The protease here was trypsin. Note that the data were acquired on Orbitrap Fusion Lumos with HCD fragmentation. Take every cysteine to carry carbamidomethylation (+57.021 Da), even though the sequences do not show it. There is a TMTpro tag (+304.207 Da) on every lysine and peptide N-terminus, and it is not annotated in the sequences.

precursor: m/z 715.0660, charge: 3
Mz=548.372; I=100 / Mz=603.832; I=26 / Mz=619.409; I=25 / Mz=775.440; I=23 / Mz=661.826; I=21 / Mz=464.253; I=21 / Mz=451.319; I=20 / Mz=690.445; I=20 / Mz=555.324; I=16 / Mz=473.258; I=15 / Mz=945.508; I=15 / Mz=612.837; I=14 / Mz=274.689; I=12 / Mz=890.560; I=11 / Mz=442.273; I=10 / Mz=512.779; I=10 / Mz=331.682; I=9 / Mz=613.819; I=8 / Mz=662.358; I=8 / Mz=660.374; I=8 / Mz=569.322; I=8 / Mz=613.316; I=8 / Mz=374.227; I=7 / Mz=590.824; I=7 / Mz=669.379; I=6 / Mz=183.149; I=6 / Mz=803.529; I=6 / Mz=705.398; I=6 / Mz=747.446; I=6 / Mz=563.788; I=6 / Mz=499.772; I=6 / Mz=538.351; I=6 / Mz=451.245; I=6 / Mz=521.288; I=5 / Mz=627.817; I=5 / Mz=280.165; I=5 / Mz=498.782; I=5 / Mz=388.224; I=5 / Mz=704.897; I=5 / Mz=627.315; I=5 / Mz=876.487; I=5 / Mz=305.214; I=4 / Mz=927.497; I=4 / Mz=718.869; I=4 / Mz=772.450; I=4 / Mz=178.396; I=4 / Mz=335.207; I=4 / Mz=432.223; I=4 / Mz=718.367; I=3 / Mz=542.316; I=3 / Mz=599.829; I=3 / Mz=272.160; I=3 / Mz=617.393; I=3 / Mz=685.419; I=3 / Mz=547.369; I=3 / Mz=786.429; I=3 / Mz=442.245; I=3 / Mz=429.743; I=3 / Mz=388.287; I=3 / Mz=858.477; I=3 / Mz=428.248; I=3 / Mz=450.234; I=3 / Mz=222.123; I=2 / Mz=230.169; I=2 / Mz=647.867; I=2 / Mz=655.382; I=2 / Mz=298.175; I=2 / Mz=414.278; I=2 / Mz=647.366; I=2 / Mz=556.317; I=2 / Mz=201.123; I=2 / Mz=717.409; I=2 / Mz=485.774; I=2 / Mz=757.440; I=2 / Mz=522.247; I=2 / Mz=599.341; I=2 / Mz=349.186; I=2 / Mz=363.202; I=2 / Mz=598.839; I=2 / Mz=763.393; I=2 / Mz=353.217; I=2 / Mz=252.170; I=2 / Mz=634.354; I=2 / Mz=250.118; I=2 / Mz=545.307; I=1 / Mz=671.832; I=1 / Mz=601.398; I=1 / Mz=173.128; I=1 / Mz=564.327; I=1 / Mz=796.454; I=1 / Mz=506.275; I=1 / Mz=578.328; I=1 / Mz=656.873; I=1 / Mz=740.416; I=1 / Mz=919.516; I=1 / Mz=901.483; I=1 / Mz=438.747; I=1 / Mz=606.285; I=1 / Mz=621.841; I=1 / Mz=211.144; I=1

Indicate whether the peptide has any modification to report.
Reportable modification: yes; phosphorylation on S6.

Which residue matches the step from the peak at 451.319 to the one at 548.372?
Difference 97.053, in line with proline (P) (residue mass 97.053).

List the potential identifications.
HYGITS[+79.9663]PISLAAPK [0.99]

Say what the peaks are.
451.319 = y1, 548.372 = y2, 274.689 = y2(2+), 619.409 = y3, 690.445 = y4, 803.529 = y5, 890.560 = y6, 634.354 = y9(2+), 442.273 = b1, 662.358 = b3, 331.682 = b3(2+), 775.440 = b4, 388.224 = b4(2+), 876.487 = b5, 438.747 = b5(2+), 522.247 = b6(2+), 627.315 = b8(2+), 601.398 = y3-H2O, 858.477 = b5-H2O, 429.743 = b5-H2O(2+), 945.508 = b6-H3PO4, 473.258 = b6-H3PO4(2+), 578.328 = b8-H3PO4(2+), 621.841 = b9-H3PO4(2+), 661.826 = b9-H2O(2+), 718.367 = b10-H2O(2+), 414.278 = a1, 747.446 = a4, 173.128 = int IS-CO, 183.149 = int PI-CO, 201.123 = int IS, 211.144 = int PI, 272.160 = int GIT, 280.165 = int PIS-H2O, 298.175 = int PIS, 353.217 = int LAAP, 305.214 = intact tag, 627.817 = b8(2+) 13C, 718.869 = b10-H2O(2+) 13C

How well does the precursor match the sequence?
Calculation gives m/z 715.0651, hence an error of +1.2 ppm.